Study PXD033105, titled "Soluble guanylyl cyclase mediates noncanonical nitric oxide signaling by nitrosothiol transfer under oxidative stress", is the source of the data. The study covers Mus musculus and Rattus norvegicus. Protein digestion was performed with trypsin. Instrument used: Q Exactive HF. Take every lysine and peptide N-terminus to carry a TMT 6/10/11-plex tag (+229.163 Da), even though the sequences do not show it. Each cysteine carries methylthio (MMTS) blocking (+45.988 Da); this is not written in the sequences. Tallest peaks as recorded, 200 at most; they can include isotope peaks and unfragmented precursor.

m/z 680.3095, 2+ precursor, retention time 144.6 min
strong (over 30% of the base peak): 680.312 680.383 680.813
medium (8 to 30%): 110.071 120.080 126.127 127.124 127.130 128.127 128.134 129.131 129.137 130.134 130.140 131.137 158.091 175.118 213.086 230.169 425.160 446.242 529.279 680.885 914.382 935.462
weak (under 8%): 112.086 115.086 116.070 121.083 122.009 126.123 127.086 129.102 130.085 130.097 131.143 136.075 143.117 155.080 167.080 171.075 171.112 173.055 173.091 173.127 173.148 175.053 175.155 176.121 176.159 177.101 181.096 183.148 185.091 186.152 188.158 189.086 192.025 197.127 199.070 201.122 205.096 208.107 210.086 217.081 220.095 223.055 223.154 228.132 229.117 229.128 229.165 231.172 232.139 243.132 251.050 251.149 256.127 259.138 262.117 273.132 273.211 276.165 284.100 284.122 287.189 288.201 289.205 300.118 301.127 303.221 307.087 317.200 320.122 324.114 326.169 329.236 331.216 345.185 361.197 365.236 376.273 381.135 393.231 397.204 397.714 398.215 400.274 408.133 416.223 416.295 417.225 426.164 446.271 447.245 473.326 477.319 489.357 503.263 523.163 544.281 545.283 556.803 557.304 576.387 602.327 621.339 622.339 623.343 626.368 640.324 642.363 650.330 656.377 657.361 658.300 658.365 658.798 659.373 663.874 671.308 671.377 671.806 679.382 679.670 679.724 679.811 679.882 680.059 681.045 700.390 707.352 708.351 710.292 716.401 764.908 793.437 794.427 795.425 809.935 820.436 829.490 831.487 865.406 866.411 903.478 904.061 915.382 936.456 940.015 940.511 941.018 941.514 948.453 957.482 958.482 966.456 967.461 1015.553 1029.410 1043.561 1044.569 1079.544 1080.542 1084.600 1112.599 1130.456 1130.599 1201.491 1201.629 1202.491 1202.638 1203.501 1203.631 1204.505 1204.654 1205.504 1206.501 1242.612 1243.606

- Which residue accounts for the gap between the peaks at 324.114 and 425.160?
  With a residue mass of 101.048, threonine (T) matches the gap of 101.046.

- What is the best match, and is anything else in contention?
  TDGFGIDTCR, 99%

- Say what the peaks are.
  immonium R-NH3 112.086, immonium F 120.080, immonium F 13C 121.083, reporter 126.123, reporter 126.127, reporter 127.124, reporter 127.130, reporter 128.127, reporter 128.134, reporter 129.131, reporter 129.137, reporter 130.134, reporter 130.140, reporter 131.137, reporter 131.143, y1-NH3 158.091, y1 175.118, y1 13C 176.121, tag ion 230.169, tag ion 13C 231.172, int. GFG 262.117, a1 303.221, y2-NH3 307.087, int. DGF 320.122, y2 324.114, b1 331.216, y3-NH3 408.133, y3 425.160, y3 13C 426.164, b2 446.242, b2 13C 447.245, b3 503.263, y4-NH3 523.163, a4 622.339, a4 13C 623.343, b4 650.330, prec-H2O²⁺ 671.308, prec-H2O²⁺ 13C 671.806, prec²⁺ 680.312, prec²⁺ 13C 680.813, b5 707.352, b5 13C 708.351, y6 710.292, b6 820.436, y8 914.382, y8 13C 915.382, b7 935.462, y9 1029.410
Apparently also in the isolation window: YLDEDTIYHLQPSGR [z=3] - y2 232.139, y4 416.223, y5 544.281, b3 621.339, y6 657.361, y7 794.427, b5 865.406, y8 957.482, b6 966.456, b7 1079.544